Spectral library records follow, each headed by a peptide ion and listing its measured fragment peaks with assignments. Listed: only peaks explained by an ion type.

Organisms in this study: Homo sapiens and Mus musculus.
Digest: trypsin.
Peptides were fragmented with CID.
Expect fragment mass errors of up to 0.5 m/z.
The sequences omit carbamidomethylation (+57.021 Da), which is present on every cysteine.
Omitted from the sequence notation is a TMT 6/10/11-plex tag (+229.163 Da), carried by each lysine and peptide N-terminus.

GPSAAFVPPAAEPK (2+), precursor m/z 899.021
473.2 582 y2
474.3 97 y2 isotope
542.1 127 b4
613.4 113 b5
760.4 427 b6
831.3 104 a7
859.4 972 b7
860.4 357 b7 isotope
890.0 143 parent-H2O 2+
938.4 999 y7
939.4 235 y7 isotope
1037.3 67 y8
1184.6 59 y9
1324.4 306 b12
1325.5 200 b12 isotope
1510.6 50 y13
Est. probability: 99%

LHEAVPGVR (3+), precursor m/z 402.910
214.9 336 y4 2+
240.7 45 b2 2+
305.3 232 b3 2+
331.2 104 y3
340.8 999 b4 2+
390.5 839 b5 2+
397.2 257 parent-H2O 3+
428.1 813 y4
429.1 272 y4 isotope
480.2 141 b2
481.1 49 b2 isotope
527.1 119 y5
528.2 31 y5 isotope
598.2 90 y6
599.3 42 y6 isotope
680.3 62 b4
779.4 67 b5
Est. probability: 98%

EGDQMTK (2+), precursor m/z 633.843
359.0 106 b1
376.2 123 y1
416.1 50 b2
477.1 87 y2
531.1 999 b3
532.2 209 b3 isotope
608.2 112 y3
609.2 25 y3 isotope
659.1 92 b4
718.2 76 y4-H2O
719.2 200 y4-NH3
736.3 687 y4
790.3 69 b5
833.4 27 y5-H2O
851.3 27 y5
908.3 167 y6
909.2 92 y6 isotope
Est. probability: 99%

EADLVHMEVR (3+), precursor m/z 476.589
274.1 459 y2
336.2 999 y5 2+
385.7 114 y6 2+
403.1 136 y3
442.2 515 y7 2+
447.8 472 b6 2+
470.5 100 parent-H2O 3+
513.3 116 b7 2+
534.2 620 y4
545.1 564 b3
546.3 99 b3 isotope
578.0 665 b8 2+
627.2 85 b9 2+
658.3 445 b4
671.3 490 y5
672.3 91 y5 isotope
Est. probability: 99%